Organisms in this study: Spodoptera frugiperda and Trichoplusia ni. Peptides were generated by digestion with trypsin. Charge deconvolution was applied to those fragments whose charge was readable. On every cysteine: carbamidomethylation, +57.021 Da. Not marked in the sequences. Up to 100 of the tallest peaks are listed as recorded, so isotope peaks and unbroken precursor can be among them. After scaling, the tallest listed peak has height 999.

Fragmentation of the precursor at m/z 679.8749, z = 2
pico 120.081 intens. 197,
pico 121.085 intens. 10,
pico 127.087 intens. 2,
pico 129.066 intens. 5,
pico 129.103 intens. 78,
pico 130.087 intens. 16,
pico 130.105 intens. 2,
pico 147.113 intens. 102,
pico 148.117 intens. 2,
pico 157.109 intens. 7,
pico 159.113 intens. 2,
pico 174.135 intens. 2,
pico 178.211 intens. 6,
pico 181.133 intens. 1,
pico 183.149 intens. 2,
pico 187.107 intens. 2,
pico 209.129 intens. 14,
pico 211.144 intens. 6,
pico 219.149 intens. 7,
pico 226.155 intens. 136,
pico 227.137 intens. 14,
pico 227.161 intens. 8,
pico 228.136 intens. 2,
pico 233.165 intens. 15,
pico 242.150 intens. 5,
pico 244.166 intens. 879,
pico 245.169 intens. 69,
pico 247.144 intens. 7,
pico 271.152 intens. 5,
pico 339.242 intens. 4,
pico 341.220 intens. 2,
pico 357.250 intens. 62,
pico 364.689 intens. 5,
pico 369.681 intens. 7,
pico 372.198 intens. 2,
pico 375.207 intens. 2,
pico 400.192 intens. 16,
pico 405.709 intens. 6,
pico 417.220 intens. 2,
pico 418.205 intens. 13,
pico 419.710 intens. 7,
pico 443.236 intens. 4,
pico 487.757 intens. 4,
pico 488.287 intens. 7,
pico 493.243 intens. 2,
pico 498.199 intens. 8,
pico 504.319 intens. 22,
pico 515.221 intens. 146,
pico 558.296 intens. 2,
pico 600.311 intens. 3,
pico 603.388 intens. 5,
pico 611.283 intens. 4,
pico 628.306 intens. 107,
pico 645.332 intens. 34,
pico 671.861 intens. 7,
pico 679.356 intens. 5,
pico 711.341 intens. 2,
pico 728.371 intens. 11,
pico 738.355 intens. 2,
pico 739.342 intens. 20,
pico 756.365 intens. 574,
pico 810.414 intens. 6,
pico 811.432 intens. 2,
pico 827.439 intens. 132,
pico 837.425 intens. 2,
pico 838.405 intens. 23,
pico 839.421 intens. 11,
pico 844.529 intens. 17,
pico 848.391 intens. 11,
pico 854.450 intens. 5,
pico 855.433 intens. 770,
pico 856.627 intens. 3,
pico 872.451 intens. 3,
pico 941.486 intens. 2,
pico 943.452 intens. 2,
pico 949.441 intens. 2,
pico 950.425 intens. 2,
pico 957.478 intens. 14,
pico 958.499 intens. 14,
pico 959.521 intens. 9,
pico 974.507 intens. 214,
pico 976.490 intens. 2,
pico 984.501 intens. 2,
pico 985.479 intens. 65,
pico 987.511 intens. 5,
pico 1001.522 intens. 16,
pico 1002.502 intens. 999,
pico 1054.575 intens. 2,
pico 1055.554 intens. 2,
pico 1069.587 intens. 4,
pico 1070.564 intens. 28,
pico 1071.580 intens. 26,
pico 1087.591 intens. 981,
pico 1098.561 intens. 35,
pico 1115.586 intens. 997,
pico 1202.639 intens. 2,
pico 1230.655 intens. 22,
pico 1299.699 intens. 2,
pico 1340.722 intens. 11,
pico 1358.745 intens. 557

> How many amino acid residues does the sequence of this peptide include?
A total of 11 residues.

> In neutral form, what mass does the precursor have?
The calculation (m/z − 1.00728) × 2 returns 1357.735 Da.

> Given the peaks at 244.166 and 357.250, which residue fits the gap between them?
The interval measures 113.084 and matches leucine or isoleucine (L/I), residue mass 113.084.

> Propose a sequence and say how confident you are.
RNEDLQVFIPK, probability 99%

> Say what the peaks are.
147.11 (y1), 244.17 (y2), 357.25 (y3), 504.32 (y4), 603.39 (y5), 844.53 (y7), 1202.64 (y10), 271.15 (b2), 400.19 (b3), 515.22 (b4), 628.31 (b5), 756.37 (b6), 855.43 (b7), 1002.50 (b8), 1115.59 (b9), 558.30 (b9++), 129.10 (y1-H2O), 130.09 (y1-NH3), 226.16 (y2-H2O), 227.14 (y2-NH3), 339.24 (y3-H2O), 498.20 (b4-NH3), 611.28 (b5-NH3), 738.36 (b6-H2O), 739.34 (b6-NH3), 369.68 (b6-H2O++), 837.43 (b7-H2O), 838.41 (b7-NH3), 419.71 (b7-NH3++), 985.48 (b8-NH3), 493.24 (b8-NH3++), 1098.56 (b9-NH3), 372.20 (a3), 600.31 (a5), 728.37 (a6), 827.44 (a7), 974.51 (a8), 1087.59 (a9), 1358.75 (prec), 183.15 (int(IP-CO)), 211.14 (int(IP)), 219.15 (int(VF-CO)), 228.14 (int(QV)), 242.15 (int(LQ)), 247.14 (int(VF)), 341.22 (int(LQV)), 488.29 (int(LQVF)), 120.08 (Imm-F), 121.09 (Imm-F 13C), 130.11 (y1-H2O 13C), 148.12 (y1 13C), 227.16 (y2-H2O 13C), 245.17 (y2 13C)